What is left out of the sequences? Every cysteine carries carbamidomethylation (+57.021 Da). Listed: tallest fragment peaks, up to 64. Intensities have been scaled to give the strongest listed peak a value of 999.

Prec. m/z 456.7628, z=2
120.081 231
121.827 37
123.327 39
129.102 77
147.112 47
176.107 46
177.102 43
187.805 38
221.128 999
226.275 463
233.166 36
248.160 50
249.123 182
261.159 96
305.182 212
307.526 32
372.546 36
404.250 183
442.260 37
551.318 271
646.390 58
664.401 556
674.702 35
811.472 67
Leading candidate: TFLFVGTK [very strong]
Calculated mass: 911.5117 Da
Intensity explained: 79%
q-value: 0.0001
Observed mass: 911.511 Da
Interpreted peaks: 147.11 (y1), 248.16 (y2), 305.18 (y3), 404.25 (y4), 551.32 (y5), 664.40 (y6), 811.47 (y7), 249.12 (b2), 129.10 (y1-H2O), 646.39 (y6-H2O), 221.13 (a2), 233.17 (FL-CO internal), 261.16 (FL internal), 120.08 (Imm-F)

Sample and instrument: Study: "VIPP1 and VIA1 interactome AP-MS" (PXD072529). Organisms in this study: Synechocystis sp. PCC 6803 and Chlamydomonas reinhardtii. Sample details: extract: co-immunoprecipitation eluate, in-gel trypsin digest. The proteins were cleaved with trypsin. Peptides were fragmented with HCD.